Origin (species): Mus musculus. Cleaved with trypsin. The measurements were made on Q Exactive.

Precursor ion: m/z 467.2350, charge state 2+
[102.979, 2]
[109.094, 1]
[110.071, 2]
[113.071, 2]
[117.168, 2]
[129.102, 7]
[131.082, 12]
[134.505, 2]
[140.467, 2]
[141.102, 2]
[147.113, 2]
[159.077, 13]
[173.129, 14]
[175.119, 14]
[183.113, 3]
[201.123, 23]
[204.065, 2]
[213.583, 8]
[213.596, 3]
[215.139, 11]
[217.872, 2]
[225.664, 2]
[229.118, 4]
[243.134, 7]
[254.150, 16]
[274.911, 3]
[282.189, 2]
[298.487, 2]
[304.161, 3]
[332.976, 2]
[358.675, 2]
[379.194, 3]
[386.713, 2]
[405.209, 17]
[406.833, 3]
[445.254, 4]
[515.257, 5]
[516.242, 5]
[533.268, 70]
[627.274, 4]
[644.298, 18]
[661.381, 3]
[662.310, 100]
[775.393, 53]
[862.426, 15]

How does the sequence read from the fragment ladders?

Precursor m/z 467.2350 at 2+ works out to 932.455 Da neutral mass.

y ladder from the C-terminus, baseline water + proton = 19.018:
y1 175.119: +156.101 = R
y2 304.161: +129.042 = E
y3 405.209: +101.048 = T
y4 533.268: +128.059 = Q
y5 662.310: +129.042 = E
y6 775.393: +113.083 = L/I
y7 862.426: +87.033 = S
Subtracting the last y ion from MH+: 71.04 = A

Peptide matched to the spectrum: ASLEQTER, computed mass 932.456 Da. The steps do not tell L from I, so the letters chosen there are not shown by the ladders.

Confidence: 99%
Assignments: 175.119 y1; 304.161 y2; 405.209 y3; 533.268 y4; 662.310 y5; 775.393 y6; 862.426 y7; 159.077 b2; 515.257 y4-H2O; 516.242 y4-NH3; 644.298 y5-H2O; 379.194 y6-H2O++; 254.150 b3-H2O; 131.082 a2; 173.129 internal SL-CO; 183.113 internal SL-H2O; 201.123 internal SL; 215.139 internal LE-CO; 243.134 internal LE